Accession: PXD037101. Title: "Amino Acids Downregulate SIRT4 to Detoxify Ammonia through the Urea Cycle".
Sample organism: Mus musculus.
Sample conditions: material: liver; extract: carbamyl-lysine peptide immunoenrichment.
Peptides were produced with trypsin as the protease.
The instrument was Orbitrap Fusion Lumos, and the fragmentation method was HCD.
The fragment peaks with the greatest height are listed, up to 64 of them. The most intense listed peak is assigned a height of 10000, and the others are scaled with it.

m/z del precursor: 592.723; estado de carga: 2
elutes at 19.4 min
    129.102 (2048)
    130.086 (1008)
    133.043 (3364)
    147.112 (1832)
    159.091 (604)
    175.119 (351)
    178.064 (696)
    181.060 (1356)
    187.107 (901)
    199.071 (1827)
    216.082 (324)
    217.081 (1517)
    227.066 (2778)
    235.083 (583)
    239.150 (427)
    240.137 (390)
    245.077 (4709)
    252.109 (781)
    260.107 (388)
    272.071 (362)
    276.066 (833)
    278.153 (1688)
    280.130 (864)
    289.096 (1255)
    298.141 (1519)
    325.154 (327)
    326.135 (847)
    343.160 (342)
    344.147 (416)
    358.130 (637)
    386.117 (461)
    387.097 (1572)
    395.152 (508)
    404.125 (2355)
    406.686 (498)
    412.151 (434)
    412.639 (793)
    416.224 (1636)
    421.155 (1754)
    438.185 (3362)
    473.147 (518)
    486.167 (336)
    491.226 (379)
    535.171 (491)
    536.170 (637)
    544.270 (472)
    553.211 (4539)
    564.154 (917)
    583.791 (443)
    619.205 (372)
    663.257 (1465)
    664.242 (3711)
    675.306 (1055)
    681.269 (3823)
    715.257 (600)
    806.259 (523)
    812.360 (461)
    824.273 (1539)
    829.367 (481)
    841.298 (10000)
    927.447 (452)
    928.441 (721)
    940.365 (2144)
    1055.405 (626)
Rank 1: EDVC(+57.02)QDC(+57.02)MK - 99%
Mods: carbamidomethylation on C4 and carbamidomethylation on C7 | Elemental formula: C44H73N13O19S3 | Bonds covered: 8 of 8 | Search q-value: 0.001 | Specificity: one end was not made by the enzyme | Order not shown by the fragments: none
Assignments: 129.102 (y1-H2O+) | 130.086 (y1-NH3+) | 133.043 (C(cam) immonium) | 147.112 (y1+) | 217.081 (a2+) | 227.066 (b2-H2O+) | 245.077 (b2+) | 260.107 (internal-VC(+57.02)) | 276.066 (internal-DC(+57.02)) | 278.153 (y2+) | 289.096 (internal-C(+57.02)Q) | 326.135 (b3-H2O+) | 344.147 (b3+) | 404.125 (internal-C(+57.02)QD) | 412.151 (y6-H2O++) | 412.639 (y6-NH3++) | 421.155 (y6++) | 438.185 (y3+) | 486.167 (b4-H2O+) | 553.211 (y4+) | 564.154 (internal-C(+57.02)QDC(+57.02)) | 663.257 (y5-H2O+) | 664.242 (y5-NH3+) | 681.269 (y5+) | 824.273 (y6-NH3+) | 841.298 (y6+) | 940.365 (y7+) | 1055.405 (y8+)